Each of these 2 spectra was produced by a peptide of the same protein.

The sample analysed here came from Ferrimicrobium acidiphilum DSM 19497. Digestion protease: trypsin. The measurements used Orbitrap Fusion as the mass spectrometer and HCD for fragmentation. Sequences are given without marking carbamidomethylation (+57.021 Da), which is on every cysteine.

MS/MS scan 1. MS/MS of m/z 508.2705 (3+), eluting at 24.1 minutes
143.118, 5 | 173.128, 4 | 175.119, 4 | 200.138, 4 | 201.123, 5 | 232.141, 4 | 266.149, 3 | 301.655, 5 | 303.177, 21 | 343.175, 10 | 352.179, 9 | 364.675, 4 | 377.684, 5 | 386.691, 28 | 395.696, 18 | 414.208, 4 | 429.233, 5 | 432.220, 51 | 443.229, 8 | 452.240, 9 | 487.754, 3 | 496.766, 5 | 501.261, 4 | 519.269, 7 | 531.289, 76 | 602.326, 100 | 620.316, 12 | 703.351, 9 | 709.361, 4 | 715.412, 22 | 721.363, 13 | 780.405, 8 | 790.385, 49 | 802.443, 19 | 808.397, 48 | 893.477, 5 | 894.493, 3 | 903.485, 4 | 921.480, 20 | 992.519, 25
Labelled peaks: 175.12 (y1); 232.14 (y2); 303.18 (y3); 432.22 (y4); 531.29 (y5); 266.15 (y5^2+); 602.33 (y6); 715.41 (y7); 802.44 (y8); 903.49 (y9); 519.27 (b5); 620.32 (b6); 721.36 (b7); 808.40 (b8); 921.48 (b9); 992.52 (b10); 496.77 (b10^2+); 414.21 (y4-H2O); 501.26 (b5-H2O); 301.66 (b6-H2O^2+); 703.35 (b7-H2O); 352.18 (b7-H2O^2+); 790.39 (b8-H2O); 395.70 (b8-H2O^2+); 487.75 (b10-H2O^2+); 780.41 (a8); 173.13 (SL-CO internal); 201.12 (SL internal)
Top hit: RFGGTTTSLAVEAGR (99%)

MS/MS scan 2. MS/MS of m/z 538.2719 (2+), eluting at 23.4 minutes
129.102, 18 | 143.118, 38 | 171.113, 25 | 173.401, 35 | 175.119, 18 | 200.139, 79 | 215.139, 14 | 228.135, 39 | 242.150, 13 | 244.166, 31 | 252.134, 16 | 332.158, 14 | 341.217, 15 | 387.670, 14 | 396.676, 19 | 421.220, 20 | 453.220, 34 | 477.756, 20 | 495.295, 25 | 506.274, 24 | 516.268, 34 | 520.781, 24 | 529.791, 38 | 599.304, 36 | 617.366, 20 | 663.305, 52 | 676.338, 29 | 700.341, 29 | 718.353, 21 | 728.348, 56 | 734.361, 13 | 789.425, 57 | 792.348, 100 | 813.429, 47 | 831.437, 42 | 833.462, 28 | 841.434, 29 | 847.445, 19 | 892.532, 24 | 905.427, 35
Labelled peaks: 175.12 (y1); 516.27 (y4); 663.31 (y5); 332.16 (y5^2+); 792.35 (y6); 396.68 (y6^2+); 905.43 (y7); 453.22 (y7^2+); 171.11 (b2); 599.30 (y5-CH4SO); 728.35 (y6-CH4SO); 387.67 (y6-H2O^2+); 841.43 (y7-CH4SO); 421.22 (y7-CH4SO^2+); 143.12 (a2); 506.27 (precursor-CH4SO^2+)
Top hit: GLIEM[Oxidation]GFHR (99%)

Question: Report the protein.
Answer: Beta-ketoacyl-[acyl-carrier-protein] synthase III (fabH, A0A0D8FRN1).

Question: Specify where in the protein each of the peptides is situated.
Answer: RFGGTTTSLAVEAGR (43-57), GLIEMGFHR (120-128).

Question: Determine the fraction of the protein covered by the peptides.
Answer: 8% (24 of 307 residues).